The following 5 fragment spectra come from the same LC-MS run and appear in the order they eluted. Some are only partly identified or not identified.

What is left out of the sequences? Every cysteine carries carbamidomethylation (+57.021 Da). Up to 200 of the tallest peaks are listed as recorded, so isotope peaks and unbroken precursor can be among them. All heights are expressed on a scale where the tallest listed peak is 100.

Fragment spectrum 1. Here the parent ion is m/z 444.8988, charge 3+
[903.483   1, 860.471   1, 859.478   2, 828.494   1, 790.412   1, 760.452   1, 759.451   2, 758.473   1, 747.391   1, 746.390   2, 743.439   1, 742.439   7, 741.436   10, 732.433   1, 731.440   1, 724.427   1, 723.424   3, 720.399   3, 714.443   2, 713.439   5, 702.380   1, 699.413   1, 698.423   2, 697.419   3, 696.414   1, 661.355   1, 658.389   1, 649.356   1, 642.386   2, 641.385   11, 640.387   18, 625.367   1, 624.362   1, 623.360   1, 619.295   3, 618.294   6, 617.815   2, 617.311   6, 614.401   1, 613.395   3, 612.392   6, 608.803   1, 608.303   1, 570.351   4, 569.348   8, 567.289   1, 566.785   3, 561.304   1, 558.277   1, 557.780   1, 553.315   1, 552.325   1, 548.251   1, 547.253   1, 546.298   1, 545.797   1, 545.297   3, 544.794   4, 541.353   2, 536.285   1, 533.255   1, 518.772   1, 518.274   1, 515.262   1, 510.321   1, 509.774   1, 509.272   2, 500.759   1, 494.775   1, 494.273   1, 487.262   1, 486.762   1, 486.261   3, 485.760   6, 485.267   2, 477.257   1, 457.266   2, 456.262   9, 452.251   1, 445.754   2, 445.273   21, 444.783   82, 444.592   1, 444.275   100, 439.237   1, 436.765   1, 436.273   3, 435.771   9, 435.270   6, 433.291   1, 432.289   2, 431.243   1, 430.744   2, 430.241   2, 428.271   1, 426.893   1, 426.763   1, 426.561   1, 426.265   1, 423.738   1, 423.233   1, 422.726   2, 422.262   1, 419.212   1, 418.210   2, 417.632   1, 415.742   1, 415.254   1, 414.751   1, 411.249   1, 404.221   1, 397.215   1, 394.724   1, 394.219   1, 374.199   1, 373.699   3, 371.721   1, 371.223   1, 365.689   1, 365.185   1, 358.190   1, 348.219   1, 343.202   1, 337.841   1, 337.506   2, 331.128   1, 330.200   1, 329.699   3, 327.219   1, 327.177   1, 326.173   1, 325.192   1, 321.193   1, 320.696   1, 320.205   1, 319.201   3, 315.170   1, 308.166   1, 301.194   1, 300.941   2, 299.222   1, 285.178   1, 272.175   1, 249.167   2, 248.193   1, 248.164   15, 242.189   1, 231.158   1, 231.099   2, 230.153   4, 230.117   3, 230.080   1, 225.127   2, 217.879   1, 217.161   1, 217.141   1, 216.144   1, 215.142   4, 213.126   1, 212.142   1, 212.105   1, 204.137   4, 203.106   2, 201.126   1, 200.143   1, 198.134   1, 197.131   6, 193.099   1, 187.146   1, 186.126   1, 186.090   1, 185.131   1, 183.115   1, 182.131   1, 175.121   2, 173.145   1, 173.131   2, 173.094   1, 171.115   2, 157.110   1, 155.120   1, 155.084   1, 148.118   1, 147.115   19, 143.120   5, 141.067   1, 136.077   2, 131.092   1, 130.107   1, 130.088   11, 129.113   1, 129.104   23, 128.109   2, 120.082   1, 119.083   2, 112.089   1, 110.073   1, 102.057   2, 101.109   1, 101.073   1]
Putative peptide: VTN[Deamidated]NLEKEAEGK (prob. 0.90) or VTNN[Deamidated]LEKEAEGK (prob. 0.10)
The doubt is over which residue is modified.
Modifications: deamidation on N3
Assignments, taking the likeliest candidate: y1-H2O = 129.104 | y1 = 147.115 | y1-NH3 = 130.088 | y11^2+ = 617.311 | y2 = 204.137 | y10^2+ = 566.785 | y11^2+ isotope = 617.815 | a2 = 173.131 | imm E = 102.057 | y9^2+ = 509.272 | y7 = 790.412 | y1 isotope = 148.118 | y6 = 661.355 | y1-H2O isotope = 130.107 | y10^2+ isotope = 567.289 | b2 = 201.126 | y9^2+ isotope = 509.774 | y1-NH3 isotope = 131.092 | b2-H2O = 183.115 | imm K = 101.109 | y8 = 903.483 | y4 = 404.221 | y10-NH3^2+ = 558.277 | y11-H2O^2+ = 608.303 | y2-H2O = 186.126 | y11-H2O^2+ isotope = 608.803 | y10-H2O^2+ = 557.780 | y3-H2O = 315.170 | b9^2+ = 500.759 | y8^2+ = 452.251

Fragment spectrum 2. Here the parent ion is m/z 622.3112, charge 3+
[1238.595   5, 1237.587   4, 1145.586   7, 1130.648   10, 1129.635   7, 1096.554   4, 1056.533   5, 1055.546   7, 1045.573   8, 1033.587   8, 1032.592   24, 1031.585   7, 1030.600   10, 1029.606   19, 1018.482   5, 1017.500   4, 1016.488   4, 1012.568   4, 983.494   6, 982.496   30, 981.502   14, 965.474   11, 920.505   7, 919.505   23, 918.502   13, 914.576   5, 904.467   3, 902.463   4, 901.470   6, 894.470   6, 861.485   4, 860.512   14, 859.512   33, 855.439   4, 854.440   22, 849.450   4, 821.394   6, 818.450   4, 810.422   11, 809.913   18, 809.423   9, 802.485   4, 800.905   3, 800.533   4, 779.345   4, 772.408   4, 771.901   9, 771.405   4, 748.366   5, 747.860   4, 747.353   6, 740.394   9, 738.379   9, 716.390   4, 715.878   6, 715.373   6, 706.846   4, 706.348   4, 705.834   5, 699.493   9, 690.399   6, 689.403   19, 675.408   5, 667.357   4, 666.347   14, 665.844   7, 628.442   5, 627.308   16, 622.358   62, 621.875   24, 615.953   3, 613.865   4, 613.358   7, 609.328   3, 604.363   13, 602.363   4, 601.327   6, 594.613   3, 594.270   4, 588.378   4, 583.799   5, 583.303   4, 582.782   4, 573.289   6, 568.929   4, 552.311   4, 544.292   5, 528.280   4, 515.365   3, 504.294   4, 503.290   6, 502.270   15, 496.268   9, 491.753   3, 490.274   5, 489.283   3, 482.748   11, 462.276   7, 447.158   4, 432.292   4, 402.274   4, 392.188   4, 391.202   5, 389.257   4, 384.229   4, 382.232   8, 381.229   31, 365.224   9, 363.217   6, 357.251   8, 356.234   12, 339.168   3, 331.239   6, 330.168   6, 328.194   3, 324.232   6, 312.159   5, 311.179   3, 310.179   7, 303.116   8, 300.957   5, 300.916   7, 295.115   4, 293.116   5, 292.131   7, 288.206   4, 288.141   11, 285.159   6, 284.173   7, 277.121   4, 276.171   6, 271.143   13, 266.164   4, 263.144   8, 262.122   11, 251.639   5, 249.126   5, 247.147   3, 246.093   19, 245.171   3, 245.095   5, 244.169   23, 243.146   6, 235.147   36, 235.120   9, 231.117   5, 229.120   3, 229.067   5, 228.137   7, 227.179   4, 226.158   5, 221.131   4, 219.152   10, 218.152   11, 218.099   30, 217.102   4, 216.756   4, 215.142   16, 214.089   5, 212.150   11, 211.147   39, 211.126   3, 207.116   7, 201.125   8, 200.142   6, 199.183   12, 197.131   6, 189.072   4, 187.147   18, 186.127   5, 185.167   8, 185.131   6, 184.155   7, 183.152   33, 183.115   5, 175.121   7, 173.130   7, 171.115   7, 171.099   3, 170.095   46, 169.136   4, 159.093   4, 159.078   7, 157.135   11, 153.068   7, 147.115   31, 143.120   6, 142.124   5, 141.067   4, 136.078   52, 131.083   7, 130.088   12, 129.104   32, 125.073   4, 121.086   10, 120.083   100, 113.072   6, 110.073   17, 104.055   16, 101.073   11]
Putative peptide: NMGMVFQHFNLYPHK at M+2 (prob. 0.98)
Modifications: none
Assignments: imm F = 120.083 | imm Y = 136.078 | y1-H2O = 129.104 | y1 = 147.115 | y3 = 381.229 | a2 = 218.099 | y7 isotope = 919.505 | b2 = 246.093 | imm H = 110.073 | imm M = 104.055 | y10^2+ isotope = 666.347 | y7 = 918.502 | y1-NH3 = 130.088 | GMV internal = 288.141 | imm Q = 101.073 | imm F isotope = 121.086 | y13^2+ = 809.423 | b3 = 303.116 | y3 isotope = 382.232 | y8 = 1055.546 | y10^2+ = 665.844 | y7 2nd isotope = 920.505 | y2 = 284.173 | y11^2+ isotope = 715.878 | y7-NH3 = 901.470 | y11^2+ = 715.373 | y3-H2O = 363.217 | y4 = 544.292 | y9-NH3^2+ = 583.799 | b2-NH3 = 229.067 | NLY internal = 391.202 | y2-H2O = 266.164 | y8^2+ = 528.280 | precursor-NH3^3+ = 615.953 | y13-NH3^2+ = 800.905

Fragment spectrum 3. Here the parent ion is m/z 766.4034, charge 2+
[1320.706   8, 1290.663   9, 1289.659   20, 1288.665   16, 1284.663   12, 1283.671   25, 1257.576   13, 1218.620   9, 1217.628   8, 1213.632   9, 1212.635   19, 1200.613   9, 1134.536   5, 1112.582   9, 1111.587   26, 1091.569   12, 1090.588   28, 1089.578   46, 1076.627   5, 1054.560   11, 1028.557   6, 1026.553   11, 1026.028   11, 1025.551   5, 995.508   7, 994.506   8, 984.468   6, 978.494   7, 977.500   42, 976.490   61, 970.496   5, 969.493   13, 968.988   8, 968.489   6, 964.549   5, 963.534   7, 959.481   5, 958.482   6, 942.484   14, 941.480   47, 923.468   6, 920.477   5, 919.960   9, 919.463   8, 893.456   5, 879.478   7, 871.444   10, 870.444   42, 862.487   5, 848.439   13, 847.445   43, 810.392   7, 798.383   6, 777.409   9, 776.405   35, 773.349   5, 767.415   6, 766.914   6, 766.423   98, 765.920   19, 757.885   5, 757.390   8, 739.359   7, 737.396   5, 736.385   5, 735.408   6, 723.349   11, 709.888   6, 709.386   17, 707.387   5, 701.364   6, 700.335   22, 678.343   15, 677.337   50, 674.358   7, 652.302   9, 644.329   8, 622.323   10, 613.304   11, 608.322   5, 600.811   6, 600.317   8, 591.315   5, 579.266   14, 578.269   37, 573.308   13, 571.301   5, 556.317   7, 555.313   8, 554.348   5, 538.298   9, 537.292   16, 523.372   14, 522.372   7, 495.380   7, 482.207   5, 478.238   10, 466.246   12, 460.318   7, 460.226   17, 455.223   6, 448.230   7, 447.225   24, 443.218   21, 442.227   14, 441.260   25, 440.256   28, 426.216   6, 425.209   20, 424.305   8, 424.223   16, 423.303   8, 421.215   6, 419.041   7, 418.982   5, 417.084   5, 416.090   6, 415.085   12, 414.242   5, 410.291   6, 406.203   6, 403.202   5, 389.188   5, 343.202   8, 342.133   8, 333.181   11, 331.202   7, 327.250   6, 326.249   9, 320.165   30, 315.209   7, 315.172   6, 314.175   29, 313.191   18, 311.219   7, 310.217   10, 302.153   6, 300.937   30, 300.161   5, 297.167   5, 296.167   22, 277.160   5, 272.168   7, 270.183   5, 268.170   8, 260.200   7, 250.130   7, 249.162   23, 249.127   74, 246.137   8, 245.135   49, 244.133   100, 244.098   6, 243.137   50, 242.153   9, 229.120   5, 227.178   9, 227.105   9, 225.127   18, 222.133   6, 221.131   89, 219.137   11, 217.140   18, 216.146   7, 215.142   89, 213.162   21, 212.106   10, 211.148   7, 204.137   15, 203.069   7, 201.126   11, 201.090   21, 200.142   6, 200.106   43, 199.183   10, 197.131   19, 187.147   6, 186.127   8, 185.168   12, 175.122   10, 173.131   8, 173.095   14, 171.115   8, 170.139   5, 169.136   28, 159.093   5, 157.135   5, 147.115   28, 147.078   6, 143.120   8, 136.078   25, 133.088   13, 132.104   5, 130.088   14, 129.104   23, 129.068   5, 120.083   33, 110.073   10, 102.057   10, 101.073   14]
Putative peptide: TFATGIAGISHAADSL (prob. 0.99)
Modifications: none
Assignments: a2 = 221.131 | b2 = 249.127 | y10 = 941.480 | y9 = 870.444 | imm F = 120.083 | b3 = 320.165 | y12 = 1111.587 | y14 = 1283.671 | y7 = 700.335 | y13 = 1212.635 | b5-H2O = 460.226 | y10 isotope = 942.484 | b6-H2O = 573.308 | y14 isotope = 1284.663 | y6 = 613.304 | y2-H2O = 201.126 | y2 = 219.137 | y11 = 1054.560 | b5 = 478.238 | y9 isotope = 871.444 | imm H = 110.073 | y13 isotope = 1213.632 | GIA internal = 242.153 | y12 isotope = 1112.582 | precursor-H2O^2+ = 757.390 | ATGI internal = 343.202 | b2 isotope = 250.130 | a2 isotope = 222.133 | b4 = 421.215 | y10-H2O = 923.468 | b8-H2O = 701.364 | b3-H2O = 302.153 | precursor-H2O^2+ isotope = 757.885 | y1 = 132.104 | b4-H2O = 403.202
Probable second peptide in the scan: EIAQLEAVVMNEGK (2+), giving y1 = 147.115 | y2 = 204.137 | b2 = 243.137 | b3 = 314.175 | y3 = 333.181 | y4 = 447.225 | y5 = 578.269 | y6 = 677.337 | y7 = 776.405 | y8 = 847.445 | y9 = 976.490 | y10 = 1089.578 | y11 = 1217.628 | y12 = 1288.665

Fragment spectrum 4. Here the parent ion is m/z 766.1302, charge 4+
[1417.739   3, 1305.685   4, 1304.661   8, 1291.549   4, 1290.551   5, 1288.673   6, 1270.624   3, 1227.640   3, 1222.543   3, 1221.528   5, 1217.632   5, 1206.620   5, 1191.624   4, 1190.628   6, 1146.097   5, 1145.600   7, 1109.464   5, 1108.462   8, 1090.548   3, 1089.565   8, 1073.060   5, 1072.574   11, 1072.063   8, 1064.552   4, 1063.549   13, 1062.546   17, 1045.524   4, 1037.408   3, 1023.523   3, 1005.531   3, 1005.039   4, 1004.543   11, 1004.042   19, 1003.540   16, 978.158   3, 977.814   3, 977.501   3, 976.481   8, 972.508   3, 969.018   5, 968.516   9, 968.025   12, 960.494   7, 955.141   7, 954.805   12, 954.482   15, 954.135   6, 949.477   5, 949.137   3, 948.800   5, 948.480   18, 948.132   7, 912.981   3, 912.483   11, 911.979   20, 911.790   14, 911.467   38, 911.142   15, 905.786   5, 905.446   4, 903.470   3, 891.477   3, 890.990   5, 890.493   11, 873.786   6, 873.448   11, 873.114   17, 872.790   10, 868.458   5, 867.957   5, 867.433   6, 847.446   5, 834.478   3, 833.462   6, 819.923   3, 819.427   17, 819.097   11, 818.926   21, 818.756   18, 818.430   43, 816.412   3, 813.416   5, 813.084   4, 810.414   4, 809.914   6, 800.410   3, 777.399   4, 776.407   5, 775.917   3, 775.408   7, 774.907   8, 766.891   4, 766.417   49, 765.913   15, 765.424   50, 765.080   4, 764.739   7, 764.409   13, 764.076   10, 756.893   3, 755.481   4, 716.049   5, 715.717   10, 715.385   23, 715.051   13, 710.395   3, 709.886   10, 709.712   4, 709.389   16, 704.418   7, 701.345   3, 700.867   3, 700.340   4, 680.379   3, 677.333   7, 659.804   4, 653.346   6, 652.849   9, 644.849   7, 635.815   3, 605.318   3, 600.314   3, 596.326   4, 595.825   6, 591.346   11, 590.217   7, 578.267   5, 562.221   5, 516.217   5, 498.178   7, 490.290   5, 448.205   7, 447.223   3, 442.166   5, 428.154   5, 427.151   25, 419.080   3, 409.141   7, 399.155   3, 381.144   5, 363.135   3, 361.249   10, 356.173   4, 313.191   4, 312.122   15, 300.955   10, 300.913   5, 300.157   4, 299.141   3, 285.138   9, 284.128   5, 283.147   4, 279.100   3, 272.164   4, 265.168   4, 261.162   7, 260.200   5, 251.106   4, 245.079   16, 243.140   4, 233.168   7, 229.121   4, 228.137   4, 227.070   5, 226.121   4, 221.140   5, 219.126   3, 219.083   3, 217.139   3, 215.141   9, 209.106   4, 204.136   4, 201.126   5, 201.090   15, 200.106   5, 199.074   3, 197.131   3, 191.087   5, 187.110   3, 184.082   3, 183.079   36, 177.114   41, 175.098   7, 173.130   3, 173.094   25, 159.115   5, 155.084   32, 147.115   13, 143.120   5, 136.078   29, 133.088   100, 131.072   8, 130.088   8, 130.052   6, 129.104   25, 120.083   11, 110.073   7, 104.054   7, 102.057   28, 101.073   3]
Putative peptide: EAEDYYFHALSVSMLNKNDELTETLK at M+1 (prob. 0.99)
Modifications: none
Assignments: y14^2+ = 818.430 | y16^2+ = 911.467 | b2-H2O = 183.079 | imm Y = 136.078 | a1 = 102.057 | y1-H2O = 129.104 | b4-H2O = 427.151 | a2 = 173.094 | y19^3+ isotope = 715.385 | y14^2+ isotope = 818.926 | y18^2+ isotope = 1004.042 | y8 = 948.480 | y9 = 1062.546 | y14^2+ 2nd isotope = 819.427 | y18^2+ = 1003.540 | ED internal = 245.079 | y12^2+ = 709.389 | y23^3+ = 911.142 | b3-H2O = 312.122 | b2 = 201.090 | y9 isotope = 1063.549 | y20^3+ isotope = 764.409 | y19^3+ = 715.051 | y1 = 147.115 | y17^2+ = 968.025 | y18^2+ 2nd isotope = 1004.543 | y5 = 591.346 | imm F = 120.083 | y19^2+ isotope = 1072.574 | y22^3+ = 872.790 | y3 = 361.249 | y19^3+ 2nd isotope = 715.717 | y12^2+ isotope = 709.886 | y20^3+ = 764.076 | FH internal = 285.138 | y11^2+ = 652.849 | LT internal = 215.141 | y19^2+ = 1072.063 | y11 = 1304.661 | y13^2+ = 774.907 | b9-H2O = 1108.462 | y1-NH3 = 130.088 | imm H = 110.073 | y13^2+ isotope = 775.408 | YFH internal = 448.205 | imm M = 104.054 | y6 = 704.418 | y20^3+ 2nd isotope = 764.739 | y20^2+ = 1145.600 | b5-H2O = 590.217 | y24^3+ = 954.135 | y14-NH3^2+ = 809.914 | y11^2+ isotope = 653.346 | y10^2+ = 595.825 | y7 = 833.462 | y10 = 1190.628 | y15^2+ isotope = 868.458 | b10-H2O = 1221.528 | y8 isotope = 949.477 | y15^2+ = 867.957 | y2 = 260.200 | b9-H2O isotope = 1109.464 | b4-H2O isotope = 428.154 | LS internal = 201.126 | y20^2+ isotope = 1146.097 | SM-CO internal = 191.087 | y19^3+ 3rd isotope = 716.049 | y4 = 490.290 | SV-CO internal = 159.115 | DYY internal = 442.166 | ED-H2O internal = 227.070 | y14-NH3^2+ isotope = 810.414 | y10 isotope = 1191.624 | y10^2+ isotope = 596.326 | LN internal = 228.137 | HA internal = 209.106 | y18^2+ 3rd isotope = 1005.039 | y20^3+ 3rd isotope = 765.080 | ALS internal = 272.164 | y9 2nd isotope = 1064.552 | DY-CO internal = 251.106 | y9-NH3 = 1045.524 | y25^3+ = 977.814 | DY internal = 279.100 | b8-H2O = 1037.408 | LT-H2O internal = 197.131 | y14^2+ 3rd isotope = 819.923 | b2-H2O isotope = 184.082 | y12-NH3^2+ = 700.867 | LS-CO internal = 173.130 | SV internal = 187.110 | SM internal = 219.083

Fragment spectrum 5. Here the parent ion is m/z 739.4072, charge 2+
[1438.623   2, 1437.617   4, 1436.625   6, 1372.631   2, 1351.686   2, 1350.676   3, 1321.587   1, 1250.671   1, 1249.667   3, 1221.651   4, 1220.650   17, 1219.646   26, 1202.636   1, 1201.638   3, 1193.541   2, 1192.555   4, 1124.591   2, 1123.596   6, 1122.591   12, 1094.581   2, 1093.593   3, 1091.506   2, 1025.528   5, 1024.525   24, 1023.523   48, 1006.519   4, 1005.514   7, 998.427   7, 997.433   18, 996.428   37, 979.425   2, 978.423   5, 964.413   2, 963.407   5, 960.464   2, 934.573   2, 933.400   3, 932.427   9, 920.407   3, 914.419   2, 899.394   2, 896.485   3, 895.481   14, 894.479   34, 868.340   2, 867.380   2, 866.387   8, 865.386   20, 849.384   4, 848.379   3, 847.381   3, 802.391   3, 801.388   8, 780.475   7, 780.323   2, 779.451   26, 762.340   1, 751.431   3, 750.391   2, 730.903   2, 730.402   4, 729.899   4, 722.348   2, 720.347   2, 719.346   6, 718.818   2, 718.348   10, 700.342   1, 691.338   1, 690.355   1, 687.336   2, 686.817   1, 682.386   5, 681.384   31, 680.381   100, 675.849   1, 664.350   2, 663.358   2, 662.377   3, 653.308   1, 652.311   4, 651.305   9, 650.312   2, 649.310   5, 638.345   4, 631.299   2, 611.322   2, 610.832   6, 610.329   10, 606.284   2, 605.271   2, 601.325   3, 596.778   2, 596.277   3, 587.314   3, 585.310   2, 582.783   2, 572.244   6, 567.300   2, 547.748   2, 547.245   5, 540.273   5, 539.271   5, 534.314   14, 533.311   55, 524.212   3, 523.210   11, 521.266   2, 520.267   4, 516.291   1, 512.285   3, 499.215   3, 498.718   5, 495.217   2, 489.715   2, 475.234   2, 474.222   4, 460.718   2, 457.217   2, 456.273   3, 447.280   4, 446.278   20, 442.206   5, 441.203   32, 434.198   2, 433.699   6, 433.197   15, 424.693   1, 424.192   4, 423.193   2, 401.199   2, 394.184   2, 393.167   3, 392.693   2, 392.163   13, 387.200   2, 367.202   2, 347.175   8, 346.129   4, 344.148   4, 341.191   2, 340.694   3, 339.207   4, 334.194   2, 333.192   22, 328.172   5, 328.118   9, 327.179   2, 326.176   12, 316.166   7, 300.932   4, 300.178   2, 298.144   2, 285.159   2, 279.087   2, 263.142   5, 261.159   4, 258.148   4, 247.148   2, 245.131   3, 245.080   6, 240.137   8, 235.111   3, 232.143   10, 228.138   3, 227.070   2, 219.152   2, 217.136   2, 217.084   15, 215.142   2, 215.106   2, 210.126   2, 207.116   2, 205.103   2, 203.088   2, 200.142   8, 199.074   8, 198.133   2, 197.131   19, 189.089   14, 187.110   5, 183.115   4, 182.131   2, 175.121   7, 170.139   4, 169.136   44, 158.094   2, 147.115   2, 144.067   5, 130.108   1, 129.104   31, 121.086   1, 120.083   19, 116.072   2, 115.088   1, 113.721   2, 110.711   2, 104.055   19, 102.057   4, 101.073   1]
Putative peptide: QVGVNDLIVFMNK at M+1 (prob. 0.30)
Assignments: y1-H2O = 129.104 | imm F = 120.083 | imm M = 104.055 | a2 = 200.142 | y4 = 539.271 | y4 isotope = 540.273 | y2 = 261.159 | precursor-NH3^2+ = 730.402 | y5 = 638.345 | precursor-H2O^2+ = 729.899 | b6-NH3 = 596.277 | b2 = 228.138 | y11 = 1249.667 | y9 = 1093.593 | y6 = 751.431 | y1 = 147.115 | b4-NH3 = 367.202 | precursor-NH3^2+ isotope = 730.903 | y4-H2O = 521.266 | b2-H2O = 210.126 | b3 = 285.159 | y1-H2O isotope = 130.108 | y11 isotope = 1250.671 | a1 = 101.073 | imm F isotope = 121.086

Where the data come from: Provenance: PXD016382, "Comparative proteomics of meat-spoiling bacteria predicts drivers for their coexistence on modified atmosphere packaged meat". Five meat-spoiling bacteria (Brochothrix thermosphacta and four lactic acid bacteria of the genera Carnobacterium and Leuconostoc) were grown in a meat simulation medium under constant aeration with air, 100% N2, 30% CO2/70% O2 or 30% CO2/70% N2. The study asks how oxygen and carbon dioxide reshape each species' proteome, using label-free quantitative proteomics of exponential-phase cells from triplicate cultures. Sample conditions: material: bacterial cells; medium: meat simulation medium; time: exponential growth phase. Protein cleavage by trypsin. For these measurements the instrument was Q Exactive HF-X and fragmentation was done by HCD.